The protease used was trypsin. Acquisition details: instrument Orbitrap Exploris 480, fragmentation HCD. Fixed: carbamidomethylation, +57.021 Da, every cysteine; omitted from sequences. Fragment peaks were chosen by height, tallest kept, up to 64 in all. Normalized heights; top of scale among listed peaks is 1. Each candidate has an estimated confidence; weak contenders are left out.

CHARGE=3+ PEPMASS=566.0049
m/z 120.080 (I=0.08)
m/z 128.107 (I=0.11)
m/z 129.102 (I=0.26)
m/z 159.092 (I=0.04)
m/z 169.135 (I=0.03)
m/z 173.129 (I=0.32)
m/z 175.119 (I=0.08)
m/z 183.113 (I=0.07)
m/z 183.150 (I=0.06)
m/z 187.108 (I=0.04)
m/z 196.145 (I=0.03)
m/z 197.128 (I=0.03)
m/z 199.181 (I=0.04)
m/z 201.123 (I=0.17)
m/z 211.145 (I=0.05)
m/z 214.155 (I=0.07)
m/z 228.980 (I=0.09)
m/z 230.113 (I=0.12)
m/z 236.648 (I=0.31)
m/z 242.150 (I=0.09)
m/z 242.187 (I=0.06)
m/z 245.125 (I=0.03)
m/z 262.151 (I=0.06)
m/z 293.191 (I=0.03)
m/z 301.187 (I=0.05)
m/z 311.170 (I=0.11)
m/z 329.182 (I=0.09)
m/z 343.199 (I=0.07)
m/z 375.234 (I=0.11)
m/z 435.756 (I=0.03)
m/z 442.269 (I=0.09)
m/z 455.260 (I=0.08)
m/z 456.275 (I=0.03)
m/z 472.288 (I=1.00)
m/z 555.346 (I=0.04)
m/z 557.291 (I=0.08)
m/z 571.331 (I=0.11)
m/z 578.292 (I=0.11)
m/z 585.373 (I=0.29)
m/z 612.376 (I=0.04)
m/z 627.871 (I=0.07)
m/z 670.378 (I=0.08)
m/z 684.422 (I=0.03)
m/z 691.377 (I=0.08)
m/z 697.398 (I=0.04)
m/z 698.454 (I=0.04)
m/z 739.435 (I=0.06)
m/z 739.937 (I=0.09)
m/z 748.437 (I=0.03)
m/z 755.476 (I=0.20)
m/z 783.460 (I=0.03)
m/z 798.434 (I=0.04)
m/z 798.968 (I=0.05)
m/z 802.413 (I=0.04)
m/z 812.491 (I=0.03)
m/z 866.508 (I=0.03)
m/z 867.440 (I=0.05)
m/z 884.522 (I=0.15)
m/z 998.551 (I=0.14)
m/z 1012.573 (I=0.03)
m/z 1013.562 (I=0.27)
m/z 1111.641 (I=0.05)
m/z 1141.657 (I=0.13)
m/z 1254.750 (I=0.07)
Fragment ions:
y1 +R	175.119
y2 +S	262.151
y3 +L	375.234
y4 +P	472.288
y4 2+	236.648
y5 +L	585.373
y5 2+	293.191
y6 +I	698.454
y7 +G	755.476
y8 +E	884.522
y9 +E	1013.562
y10 +K	1141.657
y10 2+	571.331
y11 +L	1254.750
y11 2+	627.871
y12 2+ +I	684.422
y13 2+ +Q	748.437
y14 2+ +T	798.968
b2 +VT	201.123
b3 +Q	329.182
b4 +I	442.269
b5 +L	555.346
b7 +KE	812.491
b9 +EG	998.551
b10 +I	1111.641
y2-NH3	245.125
y4-NH3	455.260
y8-H2O	866.508
y13-H2O 2+	739.435
y13-NH3 2+	739.937
b2-H2O	183.113
b3-H2O	311.170
a2	173.129
a3	301.187
internal LP-CO	183.150
internal LP	211.145
internal QI-CO	214.155
internal TQ	230.113
internal QI	242.150
internal LK	242.187
internal TQI	343.199
Assignment: VTQILKEEGILPLSR [99%]
Modifications: none; Molecular formula: C76H134N20O23; Calculated monoisotopic mass: 1694.9931 Da; Cleavages seen: 14 of 14; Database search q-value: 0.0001